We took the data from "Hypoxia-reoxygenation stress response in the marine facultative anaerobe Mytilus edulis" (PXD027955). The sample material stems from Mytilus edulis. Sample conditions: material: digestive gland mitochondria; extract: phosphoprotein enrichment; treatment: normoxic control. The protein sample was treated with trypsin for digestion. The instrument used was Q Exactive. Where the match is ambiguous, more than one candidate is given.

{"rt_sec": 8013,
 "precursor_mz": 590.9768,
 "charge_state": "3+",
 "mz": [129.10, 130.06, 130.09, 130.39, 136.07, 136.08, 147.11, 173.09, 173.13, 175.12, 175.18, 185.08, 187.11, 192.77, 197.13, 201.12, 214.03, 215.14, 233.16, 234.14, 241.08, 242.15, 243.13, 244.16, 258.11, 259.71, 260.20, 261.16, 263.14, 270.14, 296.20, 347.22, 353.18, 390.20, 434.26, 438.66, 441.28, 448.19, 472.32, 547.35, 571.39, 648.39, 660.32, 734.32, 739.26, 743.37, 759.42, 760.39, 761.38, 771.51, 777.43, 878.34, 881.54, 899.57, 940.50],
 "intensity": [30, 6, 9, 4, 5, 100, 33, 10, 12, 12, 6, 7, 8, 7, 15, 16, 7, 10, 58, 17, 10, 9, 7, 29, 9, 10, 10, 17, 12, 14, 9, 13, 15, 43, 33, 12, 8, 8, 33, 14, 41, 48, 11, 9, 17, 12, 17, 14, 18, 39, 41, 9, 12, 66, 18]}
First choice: FIEIQEAYETLSSIK - confident
Molecular formula: C81H127N17O27
Calculated monoisotopic mass: 1769.9087 Da
Error: -0.1 ppm
Cleavages seen: 11 of 14
Protein match: DnaJ homolog subfamily C member 22 (MEDL_12270, A0A8S3QR98)
Location: 306-320
Observed mass: 1769.909 Da
Peak identities:
mz,ion
129.10,y_1-18
130.09,y_1-17
136.08,Imm-Y
147.11,y_1
173.13,int. LS-28
197.13,int. TL-18
201.12,int. LS
215.14,int. TL
233.16,a_2
242.15,int. IQ
243.13,int. IE
258.11,int. QE
260.20,y_2
261.16,b_2
347.22,y_3
390.20,b_3
434.26,y_4
547.35,y_5
648.39,y_6
743.37,b_6-17
759.42,y_7-18
760.39,b_6
777.43,y_7
940.50,y_8